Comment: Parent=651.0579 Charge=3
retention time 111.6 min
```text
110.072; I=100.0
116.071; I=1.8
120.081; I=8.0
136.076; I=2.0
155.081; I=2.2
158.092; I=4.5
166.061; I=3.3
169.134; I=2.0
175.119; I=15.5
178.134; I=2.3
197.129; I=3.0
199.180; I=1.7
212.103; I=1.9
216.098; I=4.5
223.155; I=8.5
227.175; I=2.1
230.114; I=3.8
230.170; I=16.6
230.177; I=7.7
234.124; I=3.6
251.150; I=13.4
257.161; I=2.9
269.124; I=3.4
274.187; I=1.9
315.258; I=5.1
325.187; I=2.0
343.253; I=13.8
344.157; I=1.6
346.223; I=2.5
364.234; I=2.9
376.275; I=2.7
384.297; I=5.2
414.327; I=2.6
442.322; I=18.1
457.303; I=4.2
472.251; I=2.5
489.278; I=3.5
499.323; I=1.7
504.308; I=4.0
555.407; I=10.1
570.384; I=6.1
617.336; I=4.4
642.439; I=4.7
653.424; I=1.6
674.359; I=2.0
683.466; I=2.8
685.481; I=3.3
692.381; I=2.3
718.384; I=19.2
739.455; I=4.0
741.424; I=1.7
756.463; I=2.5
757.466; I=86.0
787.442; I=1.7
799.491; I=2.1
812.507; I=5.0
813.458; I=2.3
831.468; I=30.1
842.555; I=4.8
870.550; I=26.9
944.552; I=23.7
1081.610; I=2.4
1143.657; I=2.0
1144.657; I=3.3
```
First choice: (+229.16)-LVLSDLHLLTQSQVR (confident, 99%)
PTMs: a TMT 6/10/11-plex tag on the N-terminus
Calculated mass: 1950.1465 Da
Error: +2.7 ppm
Intensity explained: 83%
Backbone bonds with an ion: 13 of 14
Organism: Homo sapiens
Residues the ladder does not order: S12-Q13
Explained peaks: y1 = 175.119, y2 = 274.187, y4 = 489.278, y5 = 617.336, y6 = 718.384, y7 = 831.468, y8 = 944.552, y9 = 1081.610, b1 = 343.253, b2 = 442.322, b3 = 555.407, b4 = 642.439, b5 = 757.466, b6 = 870.550, b7++ = 504.308, y1-NH3 = 158.092, y2-NH3 = 257.161, y4-NH3 = 472.251, y7-H2O = 813.458, b5-H2O = 739.455, a1 = 315.258, a2 = 414.327, a6 = 842.555, LL-CO internal = 199.180, TQ-H2O internal = 212.103, QS internal = 216.098, LH-CO internal = 223.155, LL internal = 227.175, TQ internal = 230.114, LH internal = 251.150, QSQ internal = 344.157, LHL internal = 364.234, H immonium = 110.072, cleaved tag = 230.170

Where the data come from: In terms of species, the sample is from Homo sapiens. The digesting enzyme was trypsin. Acquisition details: instrument Q Exactive HF, fragmentation HCD.